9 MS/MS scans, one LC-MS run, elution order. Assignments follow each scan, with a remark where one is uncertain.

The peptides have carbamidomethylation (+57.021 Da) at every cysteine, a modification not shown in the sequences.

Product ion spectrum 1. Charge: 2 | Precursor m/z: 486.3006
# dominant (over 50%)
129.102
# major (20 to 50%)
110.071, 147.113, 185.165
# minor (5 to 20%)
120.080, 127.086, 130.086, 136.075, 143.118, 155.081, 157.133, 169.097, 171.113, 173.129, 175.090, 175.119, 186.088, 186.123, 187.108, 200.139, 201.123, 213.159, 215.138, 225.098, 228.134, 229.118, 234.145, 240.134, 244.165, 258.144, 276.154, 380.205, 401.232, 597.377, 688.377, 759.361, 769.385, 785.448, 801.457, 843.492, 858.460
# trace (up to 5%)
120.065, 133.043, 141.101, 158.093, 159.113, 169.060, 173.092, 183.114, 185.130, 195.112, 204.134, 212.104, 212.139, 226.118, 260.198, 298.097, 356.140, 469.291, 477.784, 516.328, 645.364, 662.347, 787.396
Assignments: 129.10 is y1-H2O | 130.09 is y1-NH3 | 147.11 is y1 | 169.10 is b2-NH3 | 186.12 is b2 | 240.13 is b3-NH3 | 258.14 is y2-H2O | 276.15 is y2 | 477.78 is p-NH3++ | 597.38 is b7 | 843.49 is y9
Candidate peptides:
* KGAAAVVVEK: confident

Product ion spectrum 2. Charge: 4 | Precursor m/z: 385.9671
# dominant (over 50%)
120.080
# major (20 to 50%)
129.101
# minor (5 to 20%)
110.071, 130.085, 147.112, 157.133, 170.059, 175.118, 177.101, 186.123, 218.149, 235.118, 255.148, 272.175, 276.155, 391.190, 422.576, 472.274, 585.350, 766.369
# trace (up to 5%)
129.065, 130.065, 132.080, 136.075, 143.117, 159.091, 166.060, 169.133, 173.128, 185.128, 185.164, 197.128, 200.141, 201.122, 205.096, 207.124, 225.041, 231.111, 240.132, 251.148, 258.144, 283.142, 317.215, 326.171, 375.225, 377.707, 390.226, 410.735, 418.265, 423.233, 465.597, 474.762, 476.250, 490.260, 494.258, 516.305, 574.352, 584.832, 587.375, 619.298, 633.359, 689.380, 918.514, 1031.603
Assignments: 110.07 is imm. H | 120.08 is imm. F | 129.07 is int. GA | 129.10 is y1-H2O | 130.09 is y1-NH3 | 147.11 is y1 | 177.10 is a2 | 201.12 is y2-NH3 | 205.10 is b2 | 207.12 is int. PH-CO | 218.15 is y2 | 235.12 is int. PH | 240.13 is int. GVT-H2O | 251.15 is int. HI | 258.14 is int. GVT | 317.22 is y3 | 390.23 is y11+++ | 418.27 is y4 | 422.58 is y12+++ | 516.31 is y10++ | 574.35 is y6 | 584.83 is y11++ | 633.36 is y12++ | 689.38 is y7 | 918.51 is y9 | 1031.60 is y10
Candidate peptides:
* FGAPHITKDGVTVAK: confident

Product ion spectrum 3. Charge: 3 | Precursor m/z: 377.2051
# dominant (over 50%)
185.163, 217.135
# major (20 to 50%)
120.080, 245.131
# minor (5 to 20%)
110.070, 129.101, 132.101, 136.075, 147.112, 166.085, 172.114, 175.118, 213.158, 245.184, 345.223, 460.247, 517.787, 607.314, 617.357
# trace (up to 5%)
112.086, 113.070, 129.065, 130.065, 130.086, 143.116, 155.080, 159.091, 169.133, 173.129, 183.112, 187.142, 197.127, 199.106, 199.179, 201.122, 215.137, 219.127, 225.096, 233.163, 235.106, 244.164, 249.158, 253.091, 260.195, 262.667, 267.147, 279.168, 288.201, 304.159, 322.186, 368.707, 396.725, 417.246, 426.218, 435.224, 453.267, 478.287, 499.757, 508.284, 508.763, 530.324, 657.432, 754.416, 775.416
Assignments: 110.07 is imm. H | 112.09 is imm. R-NH3 | 120.08 is imm. F | 173.13 is a2 | 175.12 is y1 | 183.11 is b2-H2O | 201.12 is b2 | 322.19 is y2 | 396.73 is y7++ | 508.28 is y4 | 775.42 is y7-NH3
Candidate peptides:
* SLHNIGSVFR: possible

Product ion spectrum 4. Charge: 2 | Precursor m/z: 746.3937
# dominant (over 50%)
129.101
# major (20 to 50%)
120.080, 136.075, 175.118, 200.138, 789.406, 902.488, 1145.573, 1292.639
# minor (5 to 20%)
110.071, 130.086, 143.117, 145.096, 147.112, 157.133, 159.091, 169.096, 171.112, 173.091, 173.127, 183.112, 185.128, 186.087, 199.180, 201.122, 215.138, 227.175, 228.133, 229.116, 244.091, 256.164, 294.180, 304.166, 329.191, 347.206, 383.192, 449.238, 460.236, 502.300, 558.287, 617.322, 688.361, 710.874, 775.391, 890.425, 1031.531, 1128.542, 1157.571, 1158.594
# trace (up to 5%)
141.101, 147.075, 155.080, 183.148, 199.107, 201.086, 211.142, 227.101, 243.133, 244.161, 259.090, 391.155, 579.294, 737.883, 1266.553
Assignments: 120.08 is imm. F | 175.12 is y1 | 183.11 is b2-NH3 | 200.14 is b2 | 329.19 is b3-H2O | 347.21 is b3 | 502.30 is y4 | 617.32 is y5 | 688.36 is y6 | 710.87 is y12++ | 737.88 is p-NH3++ | 789.41 is y7 | 902.49 is y8 | 1031.53 is y9 | 1128.54 is y10-NH3 | 1145.57 is y10 | 1292.64 is y11
Candidate peptides:
* AKFNELTADLVDR: confident

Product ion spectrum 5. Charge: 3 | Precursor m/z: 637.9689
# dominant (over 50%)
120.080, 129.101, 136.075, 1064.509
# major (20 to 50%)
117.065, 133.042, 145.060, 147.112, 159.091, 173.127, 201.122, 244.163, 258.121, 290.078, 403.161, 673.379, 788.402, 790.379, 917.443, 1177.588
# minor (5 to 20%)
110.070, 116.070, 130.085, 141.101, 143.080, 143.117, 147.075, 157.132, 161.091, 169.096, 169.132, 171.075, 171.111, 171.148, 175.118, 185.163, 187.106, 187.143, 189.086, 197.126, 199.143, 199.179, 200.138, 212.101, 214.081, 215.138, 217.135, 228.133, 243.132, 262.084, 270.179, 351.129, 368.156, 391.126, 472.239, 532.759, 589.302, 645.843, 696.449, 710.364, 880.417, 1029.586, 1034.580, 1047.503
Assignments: 117.07 is a2 | 120.08 is imm. F | 129.10 is y1-H2O | 130.09 is y1-NH3 | 133.04 is imm. C(cam) | 145.06 is b2 | 147.11 is y1 | 214.08 is b3-H2O | 244.16 is y2 | 391.13 is int. TCE | 403.16 is int. CEL | 532.76 is y8++ | 589.30 is y9++ | 645.84 is y10++ | 673.38 is y5 | 710.36 is y11++ | 788.40 is y6 | 790.38 is y12++ | 917.44 is y7 | 1064.51 is y8 | 1177.59 is y9
Candidate peptides:
* GSSTCELIFEDCRIPK: confident

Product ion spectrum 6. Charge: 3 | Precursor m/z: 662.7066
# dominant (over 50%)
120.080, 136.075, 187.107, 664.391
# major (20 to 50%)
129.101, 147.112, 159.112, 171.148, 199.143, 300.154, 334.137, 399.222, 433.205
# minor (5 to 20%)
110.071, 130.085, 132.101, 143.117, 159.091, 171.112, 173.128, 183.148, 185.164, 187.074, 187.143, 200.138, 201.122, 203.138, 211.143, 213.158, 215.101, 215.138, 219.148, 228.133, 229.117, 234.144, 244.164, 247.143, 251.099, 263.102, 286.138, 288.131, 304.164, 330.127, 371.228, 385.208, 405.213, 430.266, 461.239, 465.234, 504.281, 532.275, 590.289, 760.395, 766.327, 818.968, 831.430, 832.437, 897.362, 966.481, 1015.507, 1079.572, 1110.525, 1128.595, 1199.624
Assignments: 110.07 is imm. H | 129.10 is y1-H2O | 130.09 is y1-NH3 | 136.08 is imm. Y | 147.11 is y1 | 159.11 is a2 | 187.11 is b2 | 234.14 is y2 | 430.27 is y4 | 461.24 is int. SYPI | 818.97 is y14++
Candidate peptides:
* VSYPIYHIENIVKPVSK: probable

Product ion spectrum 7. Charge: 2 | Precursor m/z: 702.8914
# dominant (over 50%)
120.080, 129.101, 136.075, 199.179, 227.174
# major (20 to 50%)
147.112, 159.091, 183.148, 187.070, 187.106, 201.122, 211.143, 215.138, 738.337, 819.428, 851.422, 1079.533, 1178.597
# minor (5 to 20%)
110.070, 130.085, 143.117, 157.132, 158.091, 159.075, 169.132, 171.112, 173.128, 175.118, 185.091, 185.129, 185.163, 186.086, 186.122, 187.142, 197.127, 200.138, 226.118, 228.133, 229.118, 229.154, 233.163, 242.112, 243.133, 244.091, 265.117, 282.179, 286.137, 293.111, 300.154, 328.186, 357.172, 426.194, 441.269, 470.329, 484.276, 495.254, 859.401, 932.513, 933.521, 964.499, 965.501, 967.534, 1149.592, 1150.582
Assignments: 120.08 is imm. F | 129.10 is y1-H2O | 130.09 is y1-NH3 | 147.11 is y1 | 199.18 is a2 | 227.17 is b2 | 244.09 is int. EGG | 328.19 is int. IVD | 357.17 is int. INE | 441.27 is b4 | 495.25 is y5 | 738.34 is y7 | 851.42 is y8 | 964.50 is y9 | 967.53 is b9 | 1079.53 is y10 | 1178.60 is y11
Candidate peptides:
* LIVDLINEGGFSK: confident

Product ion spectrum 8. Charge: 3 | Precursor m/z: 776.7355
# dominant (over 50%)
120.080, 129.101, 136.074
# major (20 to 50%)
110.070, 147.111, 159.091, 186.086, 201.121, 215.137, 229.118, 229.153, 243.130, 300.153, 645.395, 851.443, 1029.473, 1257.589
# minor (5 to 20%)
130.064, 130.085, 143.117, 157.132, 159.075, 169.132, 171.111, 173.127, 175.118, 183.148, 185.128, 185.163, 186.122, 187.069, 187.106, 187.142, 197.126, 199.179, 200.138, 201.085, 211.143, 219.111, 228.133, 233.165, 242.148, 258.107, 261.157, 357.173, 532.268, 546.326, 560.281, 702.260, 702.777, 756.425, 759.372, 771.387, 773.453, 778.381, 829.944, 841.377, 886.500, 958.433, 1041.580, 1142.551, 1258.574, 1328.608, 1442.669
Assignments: 110.07 is imm. H | 129.10 is y1-H2O | 130.09 is y1-NH3 | 147.11 is y1 | 159.09 is imm. W | 197.13 is a2 | 229.15 is y2-NH3 | 300.15 is int. DAL | 546.33 is y5 | 560.28 is b5 | 645.40 is y6 | 756.43 is y7-NH3 | 773.45 is y7 | 778.38 is b14++ | 958.43 is b8 | 1029.47 is b9 | 1142.55 is b10 | 1257.59 is b11 | 1328.61 is b12 | 1442.67 is b13
Candidate peptides:
* [Gln->pyro-Glu]-QLTPHPWDALDANLQVGDKVK: confident

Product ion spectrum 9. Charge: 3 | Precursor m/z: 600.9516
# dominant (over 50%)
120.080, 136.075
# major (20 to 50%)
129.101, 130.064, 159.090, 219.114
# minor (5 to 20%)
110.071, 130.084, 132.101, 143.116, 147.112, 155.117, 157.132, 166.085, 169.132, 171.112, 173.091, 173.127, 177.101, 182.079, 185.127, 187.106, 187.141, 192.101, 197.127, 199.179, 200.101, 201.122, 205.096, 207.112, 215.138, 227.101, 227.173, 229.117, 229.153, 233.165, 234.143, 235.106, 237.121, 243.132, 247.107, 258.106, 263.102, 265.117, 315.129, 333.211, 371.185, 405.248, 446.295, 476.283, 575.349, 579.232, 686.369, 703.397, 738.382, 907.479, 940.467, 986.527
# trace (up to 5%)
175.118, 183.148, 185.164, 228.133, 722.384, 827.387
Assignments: 120.08 is imm. F | 129.10 is y1-H2O | 130.08 is y1-NH3 | 136.08 is imm. Y | 147.11 is y1 | 159.09 is imm. W | 173.09 is int. TA | 177.10 is int. GF-CO | 187.11 is int. VS | 200.10 is int. AQ | 205.10 is int. GF | 215.14 is y4-NH3++ | 234.14 is y2 | 237.12 is a2 | 243.13 is int. EL | 247.11 is b2-H2O | 258.11 is int. QE | 265.12 is b2 | 315.13 is int. AQD | 333.21 is y3 | 446.30 is y4 | 579.23 is b5 | 686.37 is y6-NH3 | 703.40 is y6 | 907.48 is y8
Candidate peptides:
* YTAQDWEGFQELVSK: confident

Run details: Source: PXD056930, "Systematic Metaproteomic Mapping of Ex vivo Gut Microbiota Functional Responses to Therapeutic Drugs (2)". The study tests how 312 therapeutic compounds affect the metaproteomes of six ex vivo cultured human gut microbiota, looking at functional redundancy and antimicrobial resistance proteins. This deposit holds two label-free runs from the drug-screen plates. Sample details: organism: human gut metagenome; material: feces (ex vivo cultured gut microbiota). For digestion, trypsin was used. The measurements used Orbitrap Exploris 480 as the mass spectrometer and HCD for fragmentation.